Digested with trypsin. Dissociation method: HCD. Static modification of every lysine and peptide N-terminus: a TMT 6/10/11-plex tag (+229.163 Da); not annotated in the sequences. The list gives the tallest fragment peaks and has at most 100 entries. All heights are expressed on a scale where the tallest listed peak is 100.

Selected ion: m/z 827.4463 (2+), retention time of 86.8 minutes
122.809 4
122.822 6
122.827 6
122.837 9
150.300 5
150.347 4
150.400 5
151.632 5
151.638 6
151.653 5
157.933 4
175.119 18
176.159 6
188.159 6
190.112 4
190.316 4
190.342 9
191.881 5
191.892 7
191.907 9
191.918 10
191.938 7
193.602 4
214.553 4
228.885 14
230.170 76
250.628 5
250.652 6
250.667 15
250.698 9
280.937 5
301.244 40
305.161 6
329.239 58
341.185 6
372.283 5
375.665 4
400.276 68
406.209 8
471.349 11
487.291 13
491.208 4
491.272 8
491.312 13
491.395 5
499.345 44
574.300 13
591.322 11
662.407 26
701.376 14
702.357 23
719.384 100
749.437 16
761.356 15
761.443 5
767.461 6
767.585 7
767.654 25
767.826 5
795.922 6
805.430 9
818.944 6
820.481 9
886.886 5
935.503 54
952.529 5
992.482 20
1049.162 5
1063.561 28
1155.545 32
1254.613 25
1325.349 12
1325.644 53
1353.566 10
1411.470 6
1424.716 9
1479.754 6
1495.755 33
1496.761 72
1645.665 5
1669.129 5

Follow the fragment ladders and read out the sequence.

A precursor at m/z 827.4463 with charge 2+ means a neutral mass of 1652.878 Da.

y fragments, read from the C-terminus, starting with one water and one proton (19.018):
y1 175.119: +156.101 = R
y? 591.322: +416.203 = an unassigned stretch
y? 719.384: +128.062 = Q
y? 992.482: +273.098 = a gap that fits S + W (order open)
y? 1155.545: +163.063 = Y
y? 1254.613: +99.068 = V
y? 1325.644: +71.031 = A
Intact peptide (MH+) less the final y ion: 328.24 = V with the terminal +229.16

b ladder, starting at 1.007 for a proton, read from the N-terminus:
b1 329.239: +328.232 = V with the terminal +229.16
b2 400.276: +71.037 = A
b3 499.345: +99.069 = V
b4 662.407: +163.062 = Y
b5 749.437: +87.030 = S
b6 820.481: +71.044 = A
b7 935.503: +115.022 = D
b8 1063.561: +128.058 = Q

What the steps support is VAVYSADQ(416.203 Da)R; they leave the rest open.

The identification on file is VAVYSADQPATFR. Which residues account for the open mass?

416.203 Da is PATF, whose residues add up to 416.206.
Calculated mass 1652.873 Da; observed 1652.878 Da.

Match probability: 99%
Identified fragments: 175.119 = y1; 230.170 = cleaved tag; 301.244 = a1; 305.161 = y2-NH3; 329.239 = b1; 372.283 = a2; 400.276 = b2; 406.209 = y3-NH3; 471.349 = a3; 499.345 = b3; 574.300 = y5-NH3; 591.322 = y5; 662.407 = b4; 701.376 = y6-H2O; 702.357 = y6-NH3; 719.384 = y6; 749.437 = b5; 820.481 = b6; 935.503 = b7; 992.482 = y9; 1063.561 = b8; 1155.545 = y10; 1254.613 = y11; 1325.644 = y12